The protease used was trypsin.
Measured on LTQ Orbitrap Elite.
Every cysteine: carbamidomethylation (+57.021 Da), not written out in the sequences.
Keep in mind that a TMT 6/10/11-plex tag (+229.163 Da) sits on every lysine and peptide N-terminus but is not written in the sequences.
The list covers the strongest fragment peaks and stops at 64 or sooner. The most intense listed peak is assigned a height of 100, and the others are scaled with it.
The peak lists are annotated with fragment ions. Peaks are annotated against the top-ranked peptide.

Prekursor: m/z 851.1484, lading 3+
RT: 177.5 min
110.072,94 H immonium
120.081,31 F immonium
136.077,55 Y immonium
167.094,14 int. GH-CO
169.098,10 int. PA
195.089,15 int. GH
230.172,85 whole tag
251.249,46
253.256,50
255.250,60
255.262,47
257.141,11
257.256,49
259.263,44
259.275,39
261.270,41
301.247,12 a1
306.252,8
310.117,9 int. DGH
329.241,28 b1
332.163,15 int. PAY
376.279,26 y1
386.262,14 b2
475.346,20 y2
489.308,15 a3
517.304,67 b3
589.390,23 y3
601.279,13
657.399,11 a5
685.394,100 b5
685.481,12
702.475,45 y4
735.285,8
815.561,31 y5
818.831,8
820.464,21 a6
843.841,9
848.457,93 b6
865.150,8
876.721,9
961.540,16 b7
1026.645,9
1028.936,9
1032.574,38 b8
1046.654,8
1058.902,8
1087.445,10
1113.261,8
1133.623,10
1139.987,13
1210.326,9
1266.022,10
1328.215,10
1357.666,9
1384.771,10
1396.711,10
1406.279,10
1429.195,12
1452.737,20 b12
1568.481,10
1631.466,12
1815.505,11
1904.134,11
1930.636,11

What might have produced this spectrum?
VGMPAYIAFTDGHFLLNVK
Assignment confidence: confident, 99%